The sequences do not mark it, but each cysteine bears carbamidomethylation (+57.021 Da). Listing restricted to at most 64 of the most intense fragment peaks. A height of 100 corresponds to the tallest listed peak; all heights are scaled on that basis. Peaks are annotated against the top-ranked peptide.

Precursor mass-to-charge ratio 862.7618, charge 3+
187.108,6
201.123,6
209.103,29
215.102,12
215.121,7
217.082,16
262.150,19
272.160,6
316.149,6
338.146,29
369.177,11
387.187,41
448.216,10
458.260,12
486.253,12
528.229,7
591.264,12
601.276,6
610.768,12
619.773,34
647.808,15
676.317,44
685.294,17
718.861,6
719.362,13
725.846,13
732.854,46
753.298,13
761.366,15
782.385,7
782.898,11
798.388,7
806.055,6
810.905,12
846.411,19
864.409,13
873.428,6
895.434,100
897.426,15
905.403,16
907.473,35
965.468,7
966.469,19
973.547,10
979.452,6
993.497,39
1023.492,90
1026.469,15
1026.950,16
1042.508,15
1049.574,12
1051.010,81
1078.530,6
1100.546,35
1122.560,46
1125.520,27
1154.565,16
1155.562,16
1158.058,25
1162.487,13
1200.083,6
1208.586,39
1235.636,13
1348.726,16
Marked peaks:
* 895.434 = y7
* 1023.492 = y9
* 1051.010 = y19^2+
* 732.854 = b14^2+
* 1122.560 = y10
* 676.317 = b13^2+
* 387.187 = b4
* 1208.586 = y22^2+
* 993.497 = y18^2+
* 1100.546 = y20^2+
* 907.473 = y16^2+
* 619.773 = b12^2+
* 1158.058 = y21^2+
* 966.469 = y8
* 262.150 = y2
* 846.411 = b17^2+
* 685.294 = y5
* 1154.565 = b22-17^2+
* 1348.726 = y12
* 217.082 = internal-TD
* 1042.508 = y19-17^2+
* 1235.636 = y11
* 810.905 = b16^2+
* 486.253 = b5
* 215.102 = internal-DV
* 458.260 = a5
* 610.768 = b12-18^2+
* 369.177 = b4-18
* 448.216 = y7^2+
* 782.385 = b15^2+
* 798.388 = y6
* 1200.083 = y22-17^2+
* 601.276 = b6
* 316.149 = internal-VTD
* 201.123 = internal-VT
* 806.055 = y22^3+
* 272.160 = b3
* 187.108 = internal-DV-28
Peptide: AVTDVN[+0.9840]GDGRHDLLVGAPLYMESR
ID confidence: almost certain, 99%
Mods: deamidation on N6
Chemical formula: C110H176N32O38S
Error: +3.5 ppm
Matched intensity: 73%
Backbone bonds with an ion: 15 of 23
Stretches of unproven order: A1-V2, G7-D8, G9-D12, Y20-E22, S23-R24

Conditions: organism=Homo sapiens. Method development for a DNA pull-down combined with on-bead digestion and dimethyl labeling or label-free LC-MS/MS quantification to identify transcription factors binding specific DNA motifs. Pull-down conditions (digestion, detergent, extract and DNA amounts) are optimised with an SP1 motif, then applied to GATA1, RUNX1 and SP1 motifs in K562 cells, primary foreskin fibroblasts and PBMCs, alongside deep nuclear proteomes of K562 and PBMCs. Recorded for this sample: material: peripheral blood mononuclear cell nuclear extract; treatment: none (nuclear proteome); extract: nuclear extract, FASP digest; method: label-free, SAX fractionation; fraction: SAX pH 3. Precursor fragmentation: HCD.